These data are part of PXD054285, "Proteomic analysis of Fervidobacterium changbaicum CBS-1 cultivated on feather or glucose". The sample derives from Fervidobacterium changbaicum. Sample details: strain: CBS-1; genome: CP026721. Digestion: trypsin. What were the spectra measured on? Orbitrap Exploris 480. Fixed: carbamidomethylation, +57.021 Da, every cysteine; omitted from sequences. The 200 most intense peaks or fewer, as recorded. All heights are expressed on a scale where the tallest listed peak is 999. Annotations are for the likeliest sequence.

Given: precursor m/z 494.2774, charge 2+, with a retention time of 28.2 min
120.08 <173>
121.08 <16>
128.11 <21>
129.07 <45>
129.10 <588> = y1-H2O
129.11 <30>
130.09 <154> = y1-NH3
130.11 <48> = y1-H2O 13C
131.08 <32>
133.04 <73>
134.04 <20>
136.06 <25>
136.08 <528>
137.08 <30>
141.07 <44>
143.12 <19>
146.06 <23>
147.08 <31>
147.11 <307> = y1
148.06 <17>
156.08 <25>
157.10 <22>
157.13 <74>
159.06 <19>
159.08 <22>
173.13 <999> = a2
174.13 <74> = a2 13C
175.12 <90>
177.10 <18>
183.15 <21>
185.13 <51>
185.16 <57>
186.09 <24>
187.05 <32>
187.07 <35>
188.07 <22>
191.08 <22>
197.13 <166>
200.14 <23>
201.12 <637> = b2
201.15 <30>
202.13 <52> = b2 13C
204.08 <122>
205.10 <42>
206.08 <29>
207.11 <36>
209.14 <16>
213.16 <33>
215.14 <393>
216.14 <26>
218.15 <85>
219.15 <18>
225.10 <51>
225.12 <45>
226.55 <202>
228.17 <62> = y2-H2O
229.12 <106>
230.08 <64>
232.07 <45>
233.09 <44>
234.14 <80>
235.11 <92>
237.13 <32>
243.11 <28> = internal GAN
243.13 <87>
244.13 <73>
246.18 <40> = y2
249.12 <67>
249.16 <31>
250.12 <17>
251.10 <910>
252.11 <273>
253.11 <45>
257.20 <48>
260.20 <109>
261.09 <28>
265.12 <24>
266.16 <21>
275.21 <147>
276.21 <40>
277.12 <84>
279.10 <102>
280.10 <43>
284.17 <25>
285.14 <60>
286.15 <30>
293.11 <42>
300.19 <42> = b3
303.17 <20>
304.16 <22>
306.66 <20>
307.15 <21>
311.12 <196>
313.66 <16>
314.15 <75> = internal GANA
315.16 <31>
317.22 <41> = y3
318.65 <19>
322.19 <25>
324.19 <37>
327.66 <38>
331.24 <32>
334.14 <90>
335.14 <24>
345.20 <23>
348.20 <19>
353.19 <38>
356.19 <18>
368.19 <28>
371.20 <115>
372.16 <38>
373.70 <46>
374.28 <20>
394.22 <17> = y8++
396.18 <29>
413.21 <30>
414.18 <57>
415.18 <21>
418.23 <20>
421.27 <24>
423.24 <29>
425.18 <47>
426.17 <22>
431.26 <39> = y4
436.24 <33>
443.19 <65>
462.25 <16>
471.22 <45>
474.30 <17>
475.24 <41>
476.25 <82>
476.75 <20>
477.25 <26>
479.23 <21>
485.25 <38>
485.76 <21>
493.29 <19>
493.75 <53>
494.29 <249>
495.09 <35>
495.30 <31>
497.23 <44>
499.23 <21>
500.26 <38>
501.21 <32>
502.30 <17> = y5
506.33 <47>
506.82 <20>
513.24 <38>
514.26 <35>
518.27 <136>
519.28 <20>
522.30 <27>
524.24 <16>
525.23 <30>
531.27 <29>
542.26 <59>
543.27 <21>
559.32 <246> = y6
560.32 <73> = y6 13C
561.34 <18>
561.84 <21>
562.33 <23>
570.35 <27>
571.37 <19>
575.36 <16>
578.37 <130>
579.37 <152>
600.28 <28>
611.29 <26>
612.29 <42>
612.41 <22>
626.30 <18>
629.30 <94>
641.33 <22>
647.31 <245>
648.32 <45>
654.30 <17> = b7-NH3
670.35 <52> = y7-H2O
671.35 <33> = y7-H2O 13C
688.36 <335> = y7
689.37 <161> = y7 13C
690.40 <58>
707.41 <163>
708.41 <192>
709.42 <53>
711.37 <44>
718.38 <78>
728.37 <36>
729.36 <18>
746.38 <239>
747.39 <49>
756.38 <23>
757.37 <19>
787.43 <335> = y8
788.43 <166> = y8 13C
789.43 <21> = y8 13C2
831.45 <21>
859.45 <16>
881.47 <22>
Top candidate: SLVEGANAVK (near certain)
PTMs: none | Monoisotopic mass: 986.5397 Da | Precursor error: +0.6 ppm | Backbone bonds with an ion: 8 of 9 | From protein: Ribose-phosphate pyrophosphokinase (prs, A0ABX5QQ29) | Species: Fervidobacterium changbaicum | Measured neutral mass: 986.540 Da | Order not shown by the fragments: S1-L2